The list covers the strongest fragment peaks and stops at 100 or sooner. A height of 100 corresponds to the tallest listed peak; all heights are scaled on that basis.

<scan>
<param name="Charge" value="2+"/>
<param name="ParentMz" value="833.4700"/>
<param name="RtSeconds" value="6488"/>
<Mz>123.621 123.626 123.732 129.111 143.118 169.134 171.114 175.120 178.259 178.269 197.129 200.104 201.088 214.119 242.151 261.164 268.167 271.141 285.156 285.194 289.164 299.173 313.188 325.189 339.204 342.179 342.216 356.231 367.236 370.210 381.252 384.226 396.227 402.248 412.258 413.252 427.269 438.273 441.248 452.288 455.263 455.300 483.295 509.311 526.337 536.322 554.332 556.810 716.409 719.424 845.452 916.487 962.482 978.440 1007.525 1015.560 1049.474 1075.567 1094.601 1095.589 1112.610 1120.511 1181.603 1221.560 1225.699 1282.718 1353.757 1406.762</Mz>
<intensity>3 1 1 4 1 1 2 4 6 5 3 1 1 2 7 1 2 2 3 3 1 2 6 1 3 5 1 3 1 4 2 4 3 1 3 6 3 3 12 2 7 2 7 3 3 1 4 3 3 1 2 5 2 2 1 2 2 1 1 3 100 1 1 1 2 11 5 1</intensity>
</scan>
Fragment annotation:
- a2, 143.12
- internal PV-CO, 169.13
- b2, 171.11
- y1, 175.12
- internal PV, 197.13
- internal AAG, 200.10
- internal AE, 201.09
- internal AAA, 214.12
- b3, 242.15
- internal GIP, 268.17
- internal AAAG, 271.14
- internal AAAA, 285.16
- a4, 285.19
- y2, 289.16
- b4, 313.19
- internal AGIP, 339.20
- a5, 356.23
- internal GIPV, 367.24
- internal IPVA, 381.25
- b5, 384.23
- y3, 402.25
- a6, 413.25
- b6, 441.25
- internal QVIN, 455.26
- a7, 526.34
- b7-H2O, 536.32
- b7, 554.33
- y10 2+, 556.81
- y6, 716.41
- y7, 845.45
- y8, 916.49
- y9, 1015.56
- y10-H2O, 1094.60
- y10-NH3, 1095.59
- y10, 1112.61
- y11, 1225.70
- y12, 1282.72
- y13, 1353.76
Plausible peptides:
  VAAAAGIPVAESQVINR 0.99
PTMs: none
Precursor mass error: +2.7 ppm
Explained intensity: 75%
Observed mass: 1664.925 Da
Order not shown by the fragments: V1-A2, S12-V14

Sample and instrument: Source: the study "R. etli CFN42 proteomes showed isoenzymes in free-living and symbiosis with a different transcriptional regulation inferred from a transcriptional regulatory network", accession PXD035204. The sample was prepared from Rhizobium etli CFN 42. The sample: strain: CFN42; material: bacteroids from root nodules; setting: symbiosis with Phaseolus vulgaris; time: 18 days post-inoculation. Peptides were generated by digestion with trypsin. Instrument = LTQ; fragmentation = HCD.